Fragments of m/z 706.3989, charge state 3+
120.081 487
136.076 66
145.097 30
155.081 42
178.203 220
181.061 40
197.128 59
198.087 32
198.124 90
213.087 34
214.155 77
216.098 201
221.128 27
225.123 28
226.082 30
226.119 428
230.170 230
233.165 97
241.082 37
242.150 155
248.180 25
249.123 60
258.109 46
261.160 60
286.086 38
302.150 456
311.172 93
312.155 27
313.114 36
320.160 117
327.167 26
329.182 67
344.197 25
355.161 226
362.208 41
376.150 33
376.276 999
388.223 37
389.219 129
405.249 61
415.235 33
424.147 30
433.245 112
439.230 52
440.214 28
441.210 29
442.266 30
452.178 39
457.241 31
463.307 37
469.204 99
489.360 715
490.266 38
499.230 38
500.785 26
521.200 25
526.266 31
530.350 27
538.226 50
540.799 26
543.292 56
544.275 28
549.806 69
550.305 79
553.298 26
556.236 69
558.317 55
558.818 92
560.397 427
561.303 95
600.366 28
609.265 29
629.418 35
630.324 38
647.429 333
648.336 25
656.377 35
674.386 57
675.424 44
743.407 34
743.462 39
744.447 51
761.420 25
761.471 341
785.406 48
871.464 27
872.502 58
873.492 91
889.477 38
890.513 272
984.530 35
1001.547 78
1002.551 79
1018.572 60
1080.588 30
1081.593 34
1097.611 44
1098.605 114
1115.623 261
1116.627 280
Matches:
1. ATFLQISQIPQENSAIK[TMT6plex] (high)
Modified residues: a TMT 6/10/11-plex tag on K17 | Calculated monoisotopic mass: 2116.1731 Da | Error: +0.8 ppm | Matched intensity: 84% | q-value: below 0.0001 | Observed mass: 2116.175 Da | Stretches of unproven order: A1-F3
Peaks accounted for:
* 120.081 = F immonium
* 145.097 = a2
* 155.081 = b2-H2O
* 198.087 = int SQ-H2O
* 198.124 = int PQ-CO
* 214.155 = int LQ-CO
* 216.098 = int SQ
* 221.128 = int TF-CO
* 226.119 = int PQ
* 230.170 = cleaved tag
* 233.165 = int FL-CO
* 242.150 = int LQ
* 249.123 = int TF
* 258.109 = int QE
* 261.160 = int FL
* 302.150 = b3-H2O
* 311.172 = int QIS-H2O
* 320.160 = b3
* 329.182 = int QIS
* 344.197 = int TFL-H2O
* 355.161 = int PQE
* 362.208 = int TFL
* 376.276 = y1
* 389.219 = int FLQ
* 405.249 = a4
* 415.235 = b4-H2O
* 433.245 = b4
* 442.266 = int LQIS
* 457.241 = int QISQ
* 469.204 = int PQEN
* 489.360 = y2
* 490.266 = int TFLQ
* 500.785 = y7-H2O^2
* 543.292 = b5-H2O
* 544.275 = b5-NH3
* 549.806 = y8-NH3^2
* 550.305 = y8-NH3^2 iso1
* 556.236 = int PQENS
* 558.317 = y8^2
* 560.397 = y3
* 561.303 = b5
* 629.418 = y4-H2O
* 647.429 = y4
* 656.377 = b6-H2O
* 674.386 = b6
* 743.407 = b7-H2O
* 743.462 = y5-H2O
* 744.447 = y5-NH3
* 761.420 = b7
* 761.471 = y5
* 871.464 = b8-H2O
* 872.502 = y6-H2O
* 873.492 = y6-NH3
* 889.477 = b8
* 890.513 = y6
* 1001.547 = y7-NH3
* 1002.551 = y7-NH3 iso1
* 1018.572 = y7
* 1097.611 = y8-H2O
* 1098.605 = y8-NH3
* 1115.623 = y8
* 1116.627 = y8 iso1

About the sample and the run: The sample comes from Mus musculus. Sample details: run type: fraction series; material: liver; genotype: Hlcs floxed; time: 24 h fasted; tmt mix: eGFP-injected control and iCre-injected Hlcs liver knockout; fraction: 3. The peptides result from digestion with trypsin. Acquired on Orbitrap Fusion Lumos with HCD.